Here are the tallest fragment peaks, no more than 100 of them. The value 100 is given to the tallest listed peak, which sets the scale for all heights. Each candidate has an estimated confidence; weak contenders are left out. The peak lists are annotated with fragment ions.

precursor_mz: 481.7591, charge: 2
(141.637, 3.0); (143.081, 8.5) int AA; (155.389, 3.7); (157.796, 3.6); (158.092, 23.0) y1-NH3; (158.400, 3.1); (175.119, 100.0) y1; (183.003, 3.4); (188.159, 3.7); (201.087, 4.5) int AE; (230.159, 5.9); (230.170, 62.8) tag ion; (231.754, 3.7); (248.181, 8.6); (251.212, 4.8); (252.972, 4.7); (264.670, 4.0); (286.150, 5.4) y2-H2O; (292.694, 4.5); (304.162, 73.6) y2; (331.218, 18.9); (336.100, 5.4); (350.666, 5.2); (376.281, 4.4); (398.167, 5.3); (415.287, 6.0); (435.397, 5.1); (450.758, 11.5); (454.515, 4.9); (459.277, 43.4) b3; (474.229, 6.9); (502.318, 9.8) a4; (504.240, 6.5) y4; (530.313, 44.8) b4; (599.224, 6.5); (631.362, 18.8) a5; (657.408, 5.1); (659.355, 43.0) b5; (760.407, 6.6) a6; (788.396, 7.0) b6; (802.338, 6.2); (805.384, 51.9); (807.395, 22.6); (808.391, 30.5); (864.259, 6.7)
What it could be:
1. [+229.1629]-SAAAEER (75%)
Observed mass: 961.504 Da

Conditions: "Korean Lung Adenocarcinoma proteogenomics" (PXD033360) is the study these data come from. Species: Homo sapiens. Experimental condition: material: lung tissue; clinical group: never-smoker lung adenocarcinoma without EGFR or ALK alteration; extract: tryptic peptides, high-pH reversed-phase fraction, global proteome; fraction: 2. Proteolysis: trypsin. Setup: Q Exactive, HCD.